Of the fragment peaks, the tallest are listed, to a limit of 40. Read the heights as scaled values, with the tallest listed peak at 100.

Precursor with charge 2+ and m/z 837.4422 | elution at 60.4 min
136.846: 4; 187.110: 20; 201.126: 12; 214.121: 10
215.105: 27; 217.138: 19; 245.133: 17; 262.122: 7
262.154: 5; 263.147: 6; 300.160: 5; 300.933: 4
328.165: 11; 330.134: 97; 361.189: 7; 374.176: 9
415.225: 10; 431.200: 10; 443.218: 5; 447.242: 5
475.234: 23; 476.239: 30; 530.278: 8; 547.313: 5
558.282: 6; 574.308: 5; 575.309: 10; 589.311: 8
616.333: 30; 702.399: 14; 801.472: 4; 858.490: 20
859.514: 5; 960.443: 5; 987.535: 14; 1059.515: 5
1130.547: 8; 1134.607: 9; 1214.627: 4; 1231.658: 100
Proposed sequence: DVDIPFEGVINNVSR (tentative, 50%) or DVDIPFEGVLNNVSR (tentative, 50%)
I/L variants: identical fragment masses.
What each peak is (first sequence): [(187.110, "a2"), (214.121, "int. NV"), (215.105, "b2"), (262.154, "y2"), (328.165, "int. NNV"), (330.134, "b3"), (374.176, "int. PFE"), (415.225, "a4"), (443.218, "b4"), (589.311, "y5"), (616.333, "y11++"), (702.399, "y6"), (801.472, "y7"), (858.490, "y8"), (987.535, "y9"), (1134.607, "y10"), (1214.627, "y11-NH3"), (1231.658, "y11")]
Probably co-isolated: MLADIAVTDFDTFSK, 2+, precursor 837.42. Ions: b2 245.133, b4 431.200, y8 960.443, y9 1059.515, y10 1130.547

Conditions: Five meat-spoiling bacteria (Brochothrix thermosphacta and four lactic acid bacteria of the genera Carnobacterium and Leuconostoc) were grown in a meat simulation medium under constant aeration with air, 100% N2, 30% CO2/70% O2 or 30% CO2/70% N2. The study asks how oxygen and carbon dioxide reshape each species' proteome, using label-free quantitative proteomics of exponential-phase cells from triplicate cultures. The sample: material: bacterial cells; medium: meat simulation medium; time: exponential growth phase. The protein sample was treated with trypsin for digestion. Instrument: Q Exactive HF-X, HCD.